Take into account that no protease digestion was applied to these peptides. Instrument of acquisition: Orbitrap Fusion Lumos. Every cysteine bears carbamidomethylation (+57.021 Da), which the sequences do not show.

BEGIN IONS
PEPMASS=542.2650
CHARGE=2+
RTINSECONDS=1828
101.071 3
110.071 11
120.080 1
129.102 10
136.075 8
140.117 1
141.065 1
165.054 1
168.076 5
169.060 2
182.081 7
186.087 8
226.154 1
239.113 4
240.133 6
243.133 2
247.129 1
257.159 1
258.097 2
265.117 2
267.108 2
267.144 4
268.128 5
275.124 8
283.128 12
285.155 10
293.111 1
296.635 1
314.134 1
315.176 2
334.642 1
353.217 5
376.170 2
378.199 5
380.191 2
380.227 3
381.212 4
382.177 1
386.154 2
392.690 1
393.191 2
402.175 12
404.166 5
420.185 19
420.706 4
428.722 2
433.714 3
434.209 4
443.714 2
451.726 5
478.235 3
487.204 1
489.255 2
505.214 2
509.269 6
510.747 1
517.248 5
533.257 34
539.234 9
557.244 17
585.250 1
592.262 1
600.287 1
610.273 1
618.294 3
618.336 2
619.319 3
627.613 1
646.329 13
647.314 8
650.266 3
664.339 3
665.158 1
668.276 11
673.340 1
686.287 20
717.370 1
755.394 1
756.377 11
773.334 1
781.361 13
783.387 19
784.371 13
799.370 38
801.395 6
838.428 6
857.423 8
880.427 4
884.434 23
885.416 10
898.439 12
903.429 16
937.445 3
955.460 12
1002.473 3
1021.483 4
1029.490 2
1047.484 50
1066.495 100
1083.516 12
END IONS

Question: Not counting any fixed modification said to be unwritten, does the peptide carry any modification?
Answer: None.

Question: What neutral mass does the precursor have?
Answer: That works out to 1082.515 Da: (m/z − 1.00728) × 2.

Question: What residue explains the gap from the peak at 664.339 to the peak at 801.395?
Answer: Subtraction gives 137.056, which matches the residue mass of histidine (H) (137.059).

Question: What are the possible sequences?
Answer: QGVLEHHTY (prob. 99%)

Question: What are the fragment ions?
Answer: y6 at 799.370; prec-H2O^2 at 533.257; b8-H2O at 884.434; y5 at 686.287; y3 at 420.185; b7-H2O at 783.387; y4 at 557.244; b6-H2O at 646.329; b7-NH3 at 784.371; y6-H2O at 781.361; prec at 1083.516; y2 at 283.128; y3-H2O at 402.175; y8 at 955.460; y7 at 898.439; y5-H2O at 668.276; Imm-H at 110.071; b3 at 285.155; b8-NH3 at 885.416; y4-H2O at 539.234; b2 at 186.087; int HH at 275.124; b6-NH3 at 647.314; Imm-Y at 136.075; y1 at 182.081; b5-H2O at 509.269; b7 at 801.395; b2-H2O at 168.076; b3-NH3 at 268.128; int EHH at 404.166; int LEHH at 517.248; b8^2 at 451.726; int HT at 239.113; b3-H2O at 267.144; y7-H2O at 880.427; b4-NH3 at 381.212; y8-H2O at 937.445; y8^2 at 478.235; b6 at 664.339; a1 at 101.071; b4-H2O at 380.227; b2-NH3 at 169.060; int EHHT at 505.214; int LE at 243.133; int LEH at 380.191; y2-H2O at 265.117; int EH at 267.108; int EHH-H2O at 386.154; int HHT at 376.170; int HH-CO at 247.129; a3 at 257.159; b7-NH3^2 at 392.690; y5-H2O^2 at 334.642

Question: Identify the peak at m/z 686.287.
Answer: Assignment for m/z 686.287: y5, i.e. the last 5 residues (EHHTY), charge 1+.

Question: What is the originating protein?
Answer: GPI-anchor transamidase component GPAA1 (GPAA1, O43292, Homo sapiens), residues 587 to 595.